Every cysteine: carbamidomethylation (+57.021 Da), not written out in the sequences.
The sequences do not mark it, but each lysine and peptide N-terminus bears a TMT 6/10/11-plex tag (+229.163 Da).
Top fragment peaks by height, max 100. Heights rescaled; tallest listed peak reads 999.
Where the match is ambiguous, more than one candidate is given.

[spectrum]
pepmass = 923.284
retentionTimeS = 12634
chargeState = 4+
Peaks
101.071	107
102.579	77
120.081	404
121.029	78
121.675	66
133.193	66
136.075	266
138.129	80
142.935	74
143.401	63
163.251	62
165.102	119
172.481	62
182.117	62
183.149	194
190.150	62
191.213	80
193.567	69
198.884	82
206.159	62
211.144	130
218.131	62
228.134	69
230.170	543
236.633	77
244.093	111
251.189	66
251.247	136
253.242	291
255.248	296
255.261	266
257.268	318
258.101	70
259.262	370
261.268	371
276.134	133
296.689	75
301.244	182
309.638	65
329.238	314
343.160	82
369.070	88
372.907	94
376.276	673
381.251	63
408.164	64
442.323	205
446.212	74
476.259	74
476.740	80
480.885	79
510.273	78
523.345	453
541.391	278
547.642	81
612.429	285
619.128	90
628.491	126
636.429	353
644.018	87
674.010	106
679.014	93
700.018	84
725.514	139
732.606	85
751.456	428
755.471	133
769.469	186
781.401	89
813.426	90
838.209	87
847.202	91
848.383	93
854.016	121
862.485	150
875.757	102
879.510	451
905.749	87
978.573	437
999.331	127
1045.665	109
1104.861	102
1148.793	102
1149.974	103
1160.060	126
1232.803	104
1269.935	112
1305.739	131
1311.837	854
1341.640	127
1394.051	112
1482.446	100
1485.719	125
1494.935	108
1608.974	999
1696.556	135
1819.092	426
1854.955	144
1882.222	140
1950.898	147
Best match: VIVAINKDPEAPIFQVADYGLVQDLFK (confidence 0.99)
Calculated mass: 3689.1053 Da
Intensity explained: 47%
Bond coverage: 13 of 26
Protein match: Electron transfer flavoprotein subunit alpha (MGAL_10B018844, A0A8B6GN87)
Residues: 298-324
Observed mass: 3689.107 Da
Order not fixed by the main ion series: N6-D8, P9-E10, P12-V22
Fragment ions: 376.276 is y1, 523.345 is y2, 636.429 is y3, 751.456 is y4, 879.510 is y5, 329.238 is b1, 442.323 is b2, 541.391 is b3, 612.429 is b4, 725.514 is b5, 1311.837 is b8, 769.469 is b10^2+, 1608.974 is b11, 862.485 is y5-NH3, 301.244 is a1, 183.149 is int PI-CO, 211.144 is int PI, 228.134 is int IN, 244.093 is int QD, 276.134 is int FQ, 343.160 is int VQD, 101.071 is imm Q, 120.081 is imm F, 136.075 is imm Y, 230.170 is tag ion

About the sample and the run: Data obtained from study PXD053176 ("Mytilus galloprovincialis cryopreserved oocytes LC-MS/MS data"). In terms of species, the sample is from Mytilus galloprovincialis. Experimental condition: material: oocytes; multiplexed conditions: seawater control, DMSO 1.5 M, ethylene glycol 1.5 M, each cryoprotectant with flash freezing or monitored slow freezing; fraction: 8. Protease: trypsin. Spectra were acquired on LTQ Orbitrap Elite.